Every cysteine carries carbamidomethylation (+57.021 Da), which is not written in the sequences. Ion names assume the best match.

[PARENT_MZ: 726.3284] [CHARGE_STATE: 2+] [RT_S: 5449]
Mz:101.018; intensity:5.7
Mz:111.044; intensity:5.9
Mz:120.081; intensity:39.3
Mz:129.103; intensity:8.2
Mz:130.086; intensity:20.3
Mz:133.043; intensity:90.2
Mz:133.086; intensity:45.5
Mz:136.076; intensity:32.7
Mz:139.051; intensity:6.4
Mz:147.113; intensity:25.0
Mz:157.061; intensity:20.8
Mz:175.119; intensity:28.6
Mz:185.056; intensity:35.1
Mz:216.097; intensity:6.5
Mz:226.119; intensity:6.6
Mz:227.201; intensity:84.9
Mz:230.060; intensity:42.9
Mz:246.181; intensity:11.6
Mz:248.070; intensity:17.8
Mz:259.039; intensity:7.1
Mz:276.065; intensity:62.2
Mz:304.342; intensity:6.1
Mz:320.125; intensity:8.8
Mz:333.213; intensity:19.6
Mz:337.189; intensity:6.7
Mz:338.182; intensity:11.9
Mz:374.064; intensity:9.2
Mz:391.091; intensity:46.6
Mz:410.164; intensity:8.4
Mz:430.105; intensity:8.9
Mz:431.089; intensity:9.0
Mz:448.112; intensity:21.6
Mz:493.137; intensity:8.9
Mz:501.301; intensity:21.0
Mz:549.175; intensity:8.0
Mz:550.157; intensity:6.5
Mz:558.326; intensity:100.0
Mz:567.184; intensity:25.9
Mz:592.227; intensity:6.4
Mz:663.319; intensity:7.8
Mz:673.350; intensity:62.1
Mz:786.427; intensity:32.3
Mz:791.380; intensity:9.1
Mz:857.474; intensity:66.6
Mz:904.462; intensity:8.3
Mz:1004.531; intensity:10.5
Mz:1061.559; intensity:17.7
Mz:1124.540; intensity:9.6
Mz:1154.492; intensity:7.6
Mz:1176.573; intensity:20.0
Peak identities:
y(1)+ +K: 147.113
y(2)+ +V: 246.181
y(3)+ +S: 333.213
y(5)+ +PA: 501.301
y(6)+ +G: 558.326
y(7)+ +D: 673.350
y(8)+ +I: 786.427
y(9)+ +A: 857.474
y(10)+ +F: 1004.531
y(11)+ +G: 1061.559
y(12)+ +D: 1176.573
b(2)+ +CD: 276.065
b(3)+ +D: 391.091
b(4)+ +G: 448.112
y(1)-H2O+: 129.103
y(1)-NH3+: 130.086
b(4)-H2O+: 430.105
a(1)+: 133.043
a(2)+: 248.070
GPA internal: 226.119
DGF internal: 320.125
immonium F: 120.081
Likeliest peptide: CDDGFAIDGPASVK
P(correct): 0.99
Modifications: only the fixed ones; Monoisotopic mass: 1450.6398 Da; Mass error: +1.7 ppm; Matched intensity: 60%; Protein: Complement factor H (CFH, A0A8C0S2A6); Position in protein: 964-977; Species: Canis lupus; Stretches of unproven order: C1-D2, P10-A11

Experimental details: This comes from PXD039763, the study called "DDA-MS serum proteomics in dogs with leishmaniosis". Biological source: Canis lupus familiaris. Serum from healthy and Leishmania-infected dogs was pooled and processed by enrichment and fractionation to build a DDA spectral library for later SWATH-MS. Experimental condition: material: serum; extract: SCX elution 100 mM NH4HCO3. The peptides come from proteins digested with trypsin. Acquired on Q Exactive.